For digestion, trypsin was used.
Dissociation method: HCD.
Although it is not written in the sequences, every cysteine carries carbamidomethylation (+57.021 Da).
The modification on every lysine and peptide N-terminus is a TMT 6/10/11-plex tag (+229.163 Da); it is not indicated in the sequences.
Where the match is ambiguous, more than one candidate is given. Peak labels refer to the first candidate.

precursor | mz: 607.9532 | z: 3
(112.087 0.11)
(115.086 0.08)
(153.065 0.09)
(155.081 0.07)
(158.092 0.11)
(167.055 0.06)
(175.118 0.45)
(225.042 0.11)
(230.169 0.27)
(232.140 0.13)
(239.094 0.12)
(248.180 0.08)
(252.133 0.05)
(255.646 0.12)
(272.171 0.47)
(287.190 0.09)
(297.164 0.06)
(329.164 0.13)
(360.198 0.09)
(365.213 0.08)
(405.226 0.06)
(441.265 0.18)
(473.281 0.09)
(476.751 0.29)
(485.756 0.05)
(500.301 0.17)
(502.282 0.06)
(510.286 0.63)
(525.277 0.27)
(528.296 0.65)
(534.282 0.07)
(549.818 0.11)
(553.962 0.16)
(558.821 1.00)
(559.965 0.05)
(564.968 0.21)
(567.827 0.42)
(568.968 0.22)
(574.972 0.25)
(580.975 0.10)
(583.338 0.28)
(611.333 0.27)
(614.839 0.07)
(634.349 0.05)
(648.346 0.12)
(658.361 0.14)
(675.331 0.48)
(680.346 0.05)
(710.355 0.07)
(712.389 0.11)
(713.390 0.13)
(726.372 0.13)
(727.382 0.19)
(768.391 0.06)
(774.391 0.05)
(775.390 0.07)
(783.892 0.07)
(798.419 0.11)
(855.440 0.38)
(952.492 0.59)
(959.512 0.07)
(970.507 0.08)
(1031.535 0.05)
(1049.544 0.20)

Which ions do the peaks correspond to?
b4 528.296
b4-H2O 510.286
y10-H3PO4 952.492
b5 675.331
y1 175.118
y9-H3PO4 855.440
y10-H3PO4²⁺ 476.751
cleaved tag 230.169
b5-CH4SO 611.333
y11-H3PO4²⁺ 525.277
y11-H3PO4 1049.544
y7-H3PO4 727.382
b3 441.265
a4 500.301
y6 658.361
y2 232.140
immonium R-NH3 112.087
y1-NH3 158.092
y8-H3PO4 798.419
y4 473.281
b1 287.190
y3 360.198
int PG 155.081
int PPG 252.133

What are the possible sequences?
GPGSM[+15.9949]PPGAS[+79.9663]GQLQGR
ID confidence: 99%
Next best: none

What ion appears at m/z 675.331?
At m/z 675.331 the ion is b5, which denotes the first 5 residues (GPGSM), charge 1+.

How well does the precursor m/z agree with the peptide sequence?
Error in ppm: -3.6 (calculated m/z 607.9554).